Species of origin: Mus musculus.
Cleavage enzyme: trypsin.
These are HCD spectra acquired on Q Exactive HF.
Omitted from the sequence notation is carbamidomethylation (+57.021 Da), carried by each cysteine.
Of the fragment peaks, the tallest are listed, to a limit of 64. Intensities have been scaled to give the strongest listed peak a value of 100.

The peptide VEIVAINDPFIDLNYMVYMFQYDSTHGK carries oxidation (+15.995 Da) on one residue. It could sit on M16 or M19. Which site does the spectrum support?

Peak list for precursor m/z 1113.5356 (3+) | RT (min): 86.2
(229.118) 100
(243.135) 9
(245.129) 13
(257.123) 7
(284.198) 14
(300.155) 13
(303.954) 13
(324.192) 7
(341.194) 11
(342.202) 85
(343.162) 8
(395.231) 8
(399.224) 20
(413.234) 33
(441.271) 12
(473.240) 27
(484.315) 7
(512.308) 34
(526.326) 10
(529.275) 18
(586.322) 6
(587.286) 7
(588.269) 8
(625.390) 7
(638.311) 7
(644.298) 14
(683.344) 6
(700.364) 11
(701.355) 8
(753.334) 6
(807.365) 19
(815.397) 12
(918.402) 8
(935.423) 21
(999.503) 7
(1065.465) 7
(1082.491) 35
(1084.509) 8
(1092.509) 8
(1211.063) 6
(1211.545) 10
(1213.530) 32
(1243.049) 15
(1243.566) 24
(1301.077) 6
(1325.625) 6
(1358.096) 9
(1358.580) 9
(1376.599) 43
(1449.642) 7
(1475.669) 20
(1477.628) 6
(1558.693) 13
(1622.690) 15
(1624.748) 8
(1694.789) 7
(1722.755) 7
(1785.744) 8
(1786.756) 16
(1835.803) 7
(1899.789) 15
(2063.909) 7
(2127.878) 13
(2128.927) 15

Fits M16, not M19: y10 at 1213.530, y11 at 1376.599 and y12 at 1475.669. VEIVAINDPFIDLNYM[+15.9949]VYMFQYDSTHGK, with M16 as the site.

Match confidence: 0.99
Explained peaks: b2 229.118; int EI 243.135; int PF 245.129; int IVA 284.198; b3-H2O 324.192; y3 341.194; b3 342.202; int IND 343.162; b4 441.271; int DPFI 473.240; a5 484.315; b5 512.308; y5 529.275; int PFIDL 586.322; b6 625.390; y6 644.298; int PFIDLN 700.364; y7 807.365; y8-NH3 918.402; y8 935.423; y9-NH3 1065.465; y9 1082.491; y20-CH4SO^2+ 1211.063; y10 1213.530; y20^2+ 1243.049; y11-H2O 1358.580; y11 1376.599; y24^2+ 1449.642; y12 1475.669; y13-CH4SO 1558.693; y13 1622.690; y14 1785.744; y14 iso1 1786.756; y15-CH4SO 1835.803; y15 1899.789; y17-CH4SO 2063.909; y17 2127.878